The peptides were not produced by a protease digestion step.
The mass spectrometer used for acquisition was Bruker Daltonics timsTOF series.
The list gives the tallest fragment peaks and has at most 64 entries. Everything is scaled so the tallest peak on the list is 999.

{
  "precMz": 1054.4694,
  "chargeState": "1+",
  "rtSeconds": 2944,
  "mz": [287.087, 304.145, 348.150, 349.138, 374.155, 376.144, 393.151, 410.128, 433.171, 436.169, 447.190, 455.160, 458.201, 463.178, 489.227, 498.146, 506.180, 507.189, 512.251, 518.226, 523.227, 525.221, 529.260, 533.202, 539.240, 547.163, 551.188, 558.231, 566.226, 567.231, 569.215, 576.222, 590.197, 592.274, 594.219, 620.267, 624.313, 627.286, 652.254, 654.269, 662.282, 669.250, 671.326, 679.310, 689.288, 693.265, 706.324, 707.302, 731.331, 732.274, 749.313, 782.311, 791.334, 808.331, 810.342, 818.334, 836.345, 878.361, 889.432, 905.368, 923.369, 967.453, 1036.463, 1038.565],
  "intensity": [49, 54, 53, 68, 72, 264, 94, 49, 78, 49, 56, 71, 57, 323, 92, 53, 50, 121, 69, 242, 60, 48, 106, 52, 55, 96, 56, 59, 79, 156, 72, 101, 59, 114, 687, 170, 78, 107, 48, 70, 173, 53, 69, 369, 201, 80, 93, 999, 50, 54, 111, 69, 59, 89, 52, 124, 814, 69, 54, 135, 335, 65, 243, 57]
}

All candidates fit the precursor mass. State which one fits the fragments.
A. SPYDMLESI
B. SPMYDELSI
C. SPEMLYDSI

SPYDMLESI, labeled A.

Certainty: high, 99%
Peak labels:
348.15  b3
376.14  internal PYD
463.18  b4
507.19  internal PYDM
566.23  a5
594.22  b5
620.27  internal PYDML
679.31  a6
689.29  b6-H2O
707.30  b6
749.31  internal PYDMLE
818.33  b7-H2O
836.35  b7
905.37  b8-H2O
923.37  b8
967.45  y8
1036.46  prec-H2O